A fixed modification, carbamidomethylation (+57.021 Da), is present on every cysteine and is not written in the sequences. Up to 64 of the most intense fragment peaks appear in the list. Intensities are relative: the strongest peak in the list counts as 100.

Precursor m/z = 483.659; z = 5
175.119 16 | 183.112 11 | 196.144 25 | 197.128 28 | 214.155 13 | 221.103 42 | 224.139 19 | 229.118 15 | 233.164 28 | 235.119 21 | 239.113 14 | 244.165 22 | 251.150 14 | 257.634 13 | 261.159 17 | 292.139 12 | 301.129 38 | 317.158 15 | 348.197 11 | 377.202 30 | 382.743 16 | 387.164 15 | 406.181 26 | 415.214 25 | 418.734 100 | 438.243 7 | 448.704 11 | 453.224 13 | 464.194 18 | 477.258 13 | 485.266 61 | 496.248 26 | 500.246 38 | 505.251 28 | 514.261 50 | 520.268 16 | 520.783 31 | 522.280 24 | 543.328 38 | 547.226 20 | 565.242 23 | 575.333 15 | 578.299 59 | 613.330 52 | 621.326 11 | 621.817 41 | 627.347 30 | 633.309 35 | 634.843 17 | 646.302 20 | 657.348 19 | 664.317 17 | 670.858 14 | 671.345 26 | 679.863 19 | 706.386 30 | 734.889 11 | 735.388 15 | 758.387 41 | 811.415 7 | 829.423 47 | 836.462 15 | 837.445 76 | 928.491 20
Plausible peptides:
1. QLLLDRDPHGNVQVAMIHTEK, probability 90%
Modified residues: none
Taxon: Toxoplasma gondii
Measured neutral mass: 2413.259 Da
Order not fixed by the main ion series: Q1-V12, T19-K21
Ions assigned:
mz,ion
214.16,a2
221.10,int. HT-18
224.14,b2-18
229.12,int. LD
235.12,int. PH
239.11,int. HT
251.15,int. IH
257.63,y4^2
292.14,int. PHG
377.20,y3
387.16,int. DRD
406.18,int. PHGN
415.21,y7^2
418.73,b7-18^2
496.25,y4-18
500.25,int. LDRD
505.25,int. PHGNV
514.26,y4
520.27,y9-17^2
621.33,b11-18^2
621.82,b11-17^2
627.35,y5
633.31,int. PHGNVQ
670.86,b12-18^2
671.35,b12-17^2
679.86,b12^2
734.89,b13-18^2
735.39,b13-18^2 iso1
758.39,y6
811.42,y7-18
829.42,y7
836.46,b7-18
837.45,b7-17
928.49,y8

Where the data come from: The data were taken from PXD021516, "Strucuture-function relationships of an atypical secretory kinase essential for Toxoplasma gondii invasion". The material is from Toxoplasma gondii GT1. Toxoplasma gondii tachyzoites with the rhoptry kinase RON13 knocked down were compared with parental parasites. RON4 was immunoprecipitated and analysed by mass spectrometry to study the RON complex. The study aims to show how RON13 affects phosphorylation and invasion. RON4 immunoprecipitate run into SDS-PAGE gel, in-gel trypsin digestion, nanoLC (Easy nLC 1000, C18) on Q Exactive Plus Orbitrap. Protein cleavage by trypsin. Measured on Q Exactive Plus.